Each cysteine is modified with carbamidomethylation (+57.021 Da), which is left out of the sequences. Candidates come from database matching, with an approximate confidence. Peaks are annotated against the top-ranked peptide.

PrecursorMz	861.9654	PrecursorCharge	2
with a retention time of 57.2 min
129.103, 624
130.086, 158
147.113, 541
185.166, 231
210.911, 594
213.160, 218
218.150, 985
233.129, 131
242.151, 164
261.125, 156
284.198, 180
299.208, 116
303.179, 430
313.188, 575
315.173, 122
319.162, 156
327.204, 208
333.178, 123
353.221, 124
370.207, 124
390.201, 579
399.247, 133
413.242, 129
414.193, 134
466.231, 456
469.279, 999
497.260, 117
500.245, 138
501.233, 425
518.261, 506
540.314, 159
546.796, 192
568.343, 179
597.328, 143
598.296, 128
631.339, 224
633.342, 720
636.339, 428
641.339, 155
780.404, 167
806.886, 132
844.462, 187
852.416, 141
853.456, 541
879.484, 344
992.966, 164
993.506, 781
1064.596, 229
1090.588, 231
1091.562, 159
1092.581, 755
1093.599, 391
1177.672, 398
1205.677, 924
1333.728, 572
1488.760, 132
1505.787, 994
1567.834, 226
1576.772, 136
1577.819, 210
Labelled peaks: y1 (147.113), y2 (218.150), y3 (333.178), y4 (390.201), y5 (518.261), y6 (631.339), y8 (844.462), y10 (1090.588), b5 (633.342), b6 (780.404), b7 (879.484), b8 (993.506), b8++ (497.260), b9 (1092.581), b9++ (546.796), b10 (1205.677), b11 (1333.728), b13 (1505.787), y1-H2O (129.103), y1-NH3 (130.086), y5-H2O (500.245), y5-NH3 (501.233), b13-NH3 (1488.760), a9 (1064.596), a10 (1177.672), precursor-NH3++ (853.456), int(VI-CO) (185.166), int(VI) (213.160), int(IQ) (242.151), int(VNV) (313.188), int(NVI) (327.204)
Leading candidate: RVVYDFVNVIQGDAK (99%)
Modifications: none; Formula: C78H123N21O23; Monoisotopic mass: 1721.9101 Da; Precursor mass error: +3.6 ppm; Matched intensity: 66%; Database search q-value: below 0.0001; Source protein: Septum site-determining protein MinD (minD, Q577D4); Protein positions: 55-69; Measured neutral mass: 1721.916 Da

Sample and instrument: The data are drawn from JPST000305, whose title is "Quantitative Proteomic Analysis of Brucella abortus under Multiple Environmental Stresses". Origin (species): Brucella abortus. Digestion enzyme: trypsin. Spectra were acquired on Q Exactive.